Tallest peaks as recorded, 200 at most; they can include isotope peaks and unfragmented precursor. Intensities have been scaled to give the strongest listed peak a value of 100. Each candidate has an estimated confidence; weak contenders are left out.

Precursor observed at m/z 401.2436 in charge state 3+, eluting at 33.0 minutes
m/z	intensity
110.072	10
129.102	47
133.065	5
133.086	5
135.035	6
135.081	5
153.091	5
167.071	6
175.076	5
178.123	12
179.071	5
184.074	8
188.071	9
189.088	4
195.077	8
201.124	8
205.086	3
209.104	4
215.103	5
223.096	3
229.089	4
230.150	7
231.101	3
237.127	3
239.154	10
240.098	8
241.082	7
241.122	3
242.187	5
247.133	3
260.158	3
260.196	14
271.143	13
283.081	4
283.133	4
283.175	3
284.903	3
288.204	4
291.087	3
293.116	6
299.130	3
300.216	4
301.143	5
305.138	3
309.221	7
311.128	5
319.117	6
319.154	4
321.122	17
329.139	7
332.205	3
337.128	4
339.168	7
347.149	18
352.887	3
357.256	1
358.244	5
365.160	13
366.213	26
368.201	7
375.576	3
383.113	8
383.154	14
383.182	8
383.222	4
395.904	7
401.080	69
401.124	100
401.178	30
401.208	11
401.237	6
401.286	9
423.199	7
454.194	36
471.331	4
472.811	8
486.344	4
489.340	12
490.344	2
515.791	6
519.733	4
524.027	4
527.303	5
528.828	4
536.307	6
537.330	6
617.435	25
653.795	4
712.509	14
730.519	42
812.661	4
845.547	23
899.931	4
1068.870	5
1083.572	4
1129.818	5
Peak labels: {"260.196": "y2 +KL", "489.340": "y4 +TK", "617.435": "y5 +K", "309.221": "y5(2+)", "730.519": "y6 +I", "845.547": "y7 +D", "472.811": "y8(2+) +V", "537.330": "y9(2+) +E", "242.187": "y2-H2O", "471.331": "y4-H2O", "300.216": "y5-H2O(2+)", "712.509": "y6-H2O", "240.098": "b2-H2O", "241.082": "b2-NH3", "339.168": "b3-H2O", "454.194": "b4-H2O", "527.303": "b9-NH3(2+)", "358.244": "int. KTK", "486.344": "int. KTKK", "490.344": "y4 13C"}
Best match: QEVDIKTKKL (0.99)
Modified residues: none | Chemical formula: C53H96N14O17 | Calculated monoisotopic mass: 1200.7078 Da | Protein match: Kinesin-like protein KIF3B (KIF3B, O15066)

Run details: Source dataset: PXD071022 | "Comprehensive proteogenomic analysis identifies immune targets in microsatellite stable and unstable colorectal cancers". The biological source of the sample is Homo sapiens. Sample conditions: material: primary tumor tissue (sigmoid colon); clinical group: colon adenocarcinoma; extract: HLA class I peptides (W6/32 immunoprecipitation). Measurement was carried out with no protease digestion. The measurements were made on Orbitrap Ascend.